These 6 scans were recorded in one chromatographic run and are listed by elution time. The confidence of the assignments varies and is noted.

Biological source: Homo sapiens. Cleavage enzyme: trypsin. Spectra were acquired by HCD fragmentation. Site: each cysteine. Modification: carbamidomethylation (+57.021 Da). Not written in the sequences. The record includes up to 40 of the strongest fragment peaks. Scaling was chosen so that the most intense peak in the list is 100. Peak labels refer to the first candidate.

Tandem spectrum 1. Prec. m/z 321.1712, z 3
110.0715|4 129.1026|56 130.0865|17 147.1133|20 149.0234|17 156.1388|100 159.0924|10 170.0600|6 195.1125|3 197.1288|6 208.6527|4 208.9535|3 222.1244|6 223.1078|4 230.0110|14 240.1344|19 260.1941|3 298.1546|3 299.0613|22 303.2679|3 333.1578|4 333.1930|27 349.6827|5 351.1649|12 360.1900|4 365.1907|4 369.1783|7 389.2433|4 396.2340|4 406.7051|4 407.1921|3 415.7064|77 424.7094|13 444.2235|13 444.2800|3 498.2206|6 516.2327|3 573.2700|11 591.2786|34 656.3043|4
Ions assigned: y1-H2O+ 129.1026, y1-NH3+ 130.0865, y1+ 147.1133, imm. W 159.0924, y3-NH3++ 223.1078, y2+ 333.1930, y5++ 360.1900, y6-H2O++ 415.7064, y6++ 424.7094, y3-H2O+ 444.2235, internal-EKEE 516.2327, y4-H2O+ 573.2700, y4+ 591.2786
Proposed sequence: IEKEEWK (99%)
Modifications: none | Calculated mass: 960.4916 Da | Error: +0.1 ppm | Bond coverage: 5 of 6 | Measured neutral mass: 960.492 Da

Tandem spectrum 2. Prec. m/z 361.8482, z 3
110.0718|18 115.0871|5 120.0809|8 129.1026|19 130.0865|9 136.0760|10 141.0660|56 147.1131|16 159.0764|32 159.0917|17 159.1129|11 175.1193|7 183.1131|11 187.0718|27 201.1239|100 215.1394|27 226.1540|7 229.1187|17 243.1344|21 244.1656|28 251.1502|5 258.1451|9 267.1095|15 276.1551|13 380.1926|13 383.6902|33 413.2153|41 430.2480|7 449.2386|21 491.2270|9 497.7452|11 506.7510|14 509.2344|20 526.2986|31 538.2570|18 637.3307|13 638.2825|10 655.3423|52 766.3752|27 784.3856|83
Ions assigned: imm. H 110.0718, y1-H2O+ 129.1026, y1-NH3+ 130.0865, y1+ 147.1131, a2+ 159.0764, b2+ 187.0718, internal-DL-CO 201.1239, internal-LE-CO 215.1394, internal-DL 229.1187, internal-LE 243.1344, internal-LH 251.1502, y2-H2O+ 258.1451, internal-HE 267.1095, y2+ 276.1551, internal-ELH 380.1926, y6-H2O++ 383.6902, y3+ 413.2153, y7++ 449.2386, y8-H2O++ 497.7452, y8++ 506.7510, internal-EELH 509.2344, y4+ 526.2986, y5-H2O+ 637.3307, y5+ 655.3423, y6-H2O+ 766.3752, y6+ 784.3856
Proposed sequence: ADLEELHEK (99%)
Modifications: none | Calculated mass: 1082.5244 Da | Error: -1.5 ppm | Bond coverage: 8 of 8 | Measured neutral mass: 1082.523 Da

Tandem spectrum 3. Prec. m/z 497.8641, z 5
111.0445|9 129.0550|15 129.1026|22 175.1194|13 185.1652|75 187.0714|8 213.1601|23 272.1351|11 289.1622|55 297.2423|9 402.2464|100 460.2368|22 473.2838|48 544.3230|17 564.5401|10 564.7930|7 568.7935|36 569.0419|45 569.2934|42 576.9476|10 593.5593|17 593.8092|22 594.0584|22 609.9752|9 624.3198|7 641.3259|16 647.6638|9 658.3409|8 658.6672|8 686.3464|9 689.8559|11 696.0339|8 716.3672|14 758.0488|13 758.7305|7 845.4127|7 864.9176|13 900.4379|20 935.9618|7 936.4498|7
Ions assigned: y1+ 175.1194, a2+ 185.1652, internal-GE 187.0714, b2+ 213.1601, y2-NH3+ 272.1351, y2+ 289.1622, y3+ 402.2464, y4+ 473.2838, y5+ 544.3230, b17+++ 647.6638, y17+++ 658.3409, y18+++ 696.0339, y7+ 716.3672, y20+++ 758.0488, y8+ 845.4127
Proposed sequence: LVGEIKEEEKNEKLEGDAALNR at M+1 (90%)
Modifications: none | Calculated mass: 2483.2867 Da | Bond coverage: 10 of 21 | Measured neutral mass: 2484.284 Da (M+1 peak)

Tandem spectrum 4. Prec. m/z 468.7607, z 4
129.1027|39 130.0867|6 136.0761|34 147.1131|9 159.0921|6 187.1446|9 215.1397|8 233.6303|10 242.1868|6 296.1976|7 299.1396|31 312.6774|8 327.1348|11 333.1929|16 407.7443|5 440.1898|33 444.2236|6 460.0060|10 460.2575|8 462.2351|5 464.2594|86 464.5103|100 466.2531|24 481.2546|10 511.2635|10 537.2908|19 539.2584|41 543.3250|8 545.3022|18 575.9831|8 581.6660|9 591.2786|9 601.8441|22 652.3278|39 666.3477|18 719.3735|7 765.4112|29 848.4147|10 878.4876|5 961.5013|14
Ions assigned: y1-H2O+ 129.1027, y1-NH3+ 130.0867, y1+ 147.1131, imm. W 159.0921, internal-LK 242.1868, y2+ 333.1929, y13++++ 407.7443, b4-H2O+ 440.1898, y3-H2O+ 444.2236, y3+ 462.2351, precursor-H2O++++ 464.2594, precursor-NH3++++ 464.5103, y7++ 481.2546, b5-H2O+ 539.2584, y13+++ 543.3250, y8++ 545.3022, b14+++ 575.9831, y14+++ 581.6660, y4+ 591.2786, y9++ 601.8441, y5+ 719.3735, y6+ 848.4147, y7+ 961.5013
Proposed sequence: EDGRVILKIEKEEWK (99%)
Modifications: none | Calculated mass: 1871.0153 Da | Error: -0.8 ppm | Bond coverage: 11 of 14 | Measured neutral mass: 1871.014 Da

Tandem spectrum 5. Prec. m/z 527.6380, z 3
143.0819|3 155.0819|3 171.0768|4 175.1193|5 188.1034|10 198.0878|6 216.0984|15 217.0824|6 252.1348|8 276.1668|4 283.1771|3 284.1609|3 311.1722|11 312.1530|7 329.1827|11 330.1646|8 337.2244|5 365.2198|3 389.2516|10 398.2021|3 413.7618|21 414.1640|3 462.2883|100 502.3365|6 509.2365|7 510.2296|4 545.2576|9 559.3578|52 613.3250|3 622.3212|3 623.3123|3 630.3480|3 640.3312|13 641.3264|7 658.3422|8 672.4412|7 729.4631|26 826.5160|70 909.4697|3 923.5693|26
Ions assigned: internal-PG 155.0819, y1+ 175.1193, a2+ 188.1034, b2-H2O+ 198.0878, b2+ 216.0984, internal-SE 217.0824, internal-PPG 252.1348, y2+ 276.1668, b3-H2O+ 311.1722, b3-NH3+ 312.1530, b3+ 329.1827, internal-ISE 330.1646, internal-IPPG 365.2198, y3+ 389.2516, b4-H2O+ 398.2021, y8++ 413.7618, y9++ 462.2883, y4+ 502.3365, b5+ 545.2576, y5+ 559.3578, a6+ 630.3480, b6-H2O+ 640.3312, b6+ 658.3422, y6+ 672.4412, y7+ 729.4631, y8+ 826.5160, b9+ 909.4697, y9+ 923.5693
Proposed sequence: NTISEIPPGIGLLTR (99%)
Modifications: none | Calculated mass: 1579.8934 Da | Error: -0.7 ppm | Bond coverage: 12 of 14 | Measured neutral mass: 1579.892 Da

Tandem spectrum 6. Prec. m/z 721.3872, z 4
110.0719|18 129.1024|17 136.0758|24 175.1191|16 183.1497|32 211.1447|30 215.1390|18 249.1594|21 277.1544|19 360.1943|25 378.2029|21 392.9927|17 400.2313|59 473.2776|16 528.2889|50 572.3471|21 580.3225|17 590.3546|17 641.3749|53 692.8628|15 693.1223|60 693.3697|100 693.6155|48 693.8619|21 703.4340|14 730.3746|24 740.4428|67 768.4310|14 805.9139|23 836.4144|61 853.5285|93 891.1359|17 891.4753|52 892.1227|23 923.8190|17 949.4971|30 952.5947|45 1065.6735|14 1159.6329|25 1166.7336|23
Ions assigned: imm. H 110.0719, y1-H2O+ 129.1024, imm. Y 136.0758, a2+ 183.1497, b2+ 211.1447, y2-NH3+ 277.1544, y3-NH3+ 378.2029, y10++ 580.3225, y24++++ 692.8628, y7+ 836.4144, y23+++ 891.1359, y23+++ M+1 891.4753, y8+ 949.4971, y10+ 1159.6329
Proposed sequence: LPSGEDYNLKLELLHPIIPEQSTFK at M+1 (55%); else other (45%)
Measured neutral mass: 2881.520 Da (M+1 peak)